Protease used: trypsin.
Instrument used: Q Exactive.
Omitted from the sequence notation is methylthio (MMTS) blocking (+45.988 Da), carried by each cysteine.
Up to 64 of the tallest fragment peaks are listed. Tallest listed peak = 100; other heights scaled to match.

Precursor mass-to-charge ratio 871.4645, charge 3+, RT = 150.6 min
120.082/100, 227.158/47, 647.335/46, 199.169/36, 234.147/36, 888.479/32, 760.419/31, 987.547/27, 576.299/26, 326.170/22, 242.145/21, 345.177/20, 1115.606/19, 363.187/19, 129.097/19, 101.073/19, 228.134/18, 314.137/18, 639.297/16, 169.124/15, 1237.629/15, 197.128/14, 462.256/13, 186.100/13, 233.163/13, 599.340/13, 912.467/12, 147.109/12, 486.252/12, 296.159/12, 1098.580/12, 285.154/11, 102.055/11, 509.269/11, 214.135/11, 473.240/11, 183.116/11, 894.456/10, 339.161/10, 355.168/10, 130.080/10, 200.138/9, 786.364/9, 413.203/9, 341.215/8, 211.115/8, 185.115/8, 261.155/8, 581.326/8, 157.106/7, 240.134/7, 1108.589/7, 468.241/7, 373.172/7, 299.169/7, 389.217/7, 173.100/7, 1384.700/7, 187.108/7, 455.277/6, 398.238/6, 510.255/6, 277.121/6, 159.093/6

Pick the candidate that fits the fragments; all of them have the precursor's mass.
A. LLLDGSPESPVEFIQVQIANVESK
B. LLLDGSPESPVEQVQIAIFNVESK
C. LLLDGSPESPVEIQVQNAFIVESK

A, i.e. LLLDGSPESPVEFIQVQIANVESK. The matched b and y ions number 14 for A, 8 for B and 7 for C.

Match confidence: very high, 99%
Fragment matches:
120.08	immonium F
647.34	y(6)
234.15	y(2)
888.48	y(8)
760.42	y(7)
987.55	y(9)
576.30	y(5)
326.17	internal PVE
345.18	y(3)-H2O
1115.61	y(10)
363.19	y(3)
228.13	internal QV
314.14	internal SPE
639.30	internal PESPVE
1237.63	b(12)
197.13	internal PV
462.26	y(4)
599.34	b(6)
912.47	b(9)
1098.58	y(10)-NH3
285.15	internal ANV
102.06	immonium E
473.24	internal PVEF
894.46	b(9)-H2O
200.14	internal QV-CO
413.20	internal ESPV
581.33	b(6)-H2O
1108.59	b(11)
373.17	internal LDGS
299.17	internal IAN
389.22	internal FIQ
1384.70	b(13)
398.24	internal IANV
510.26	internal PESPV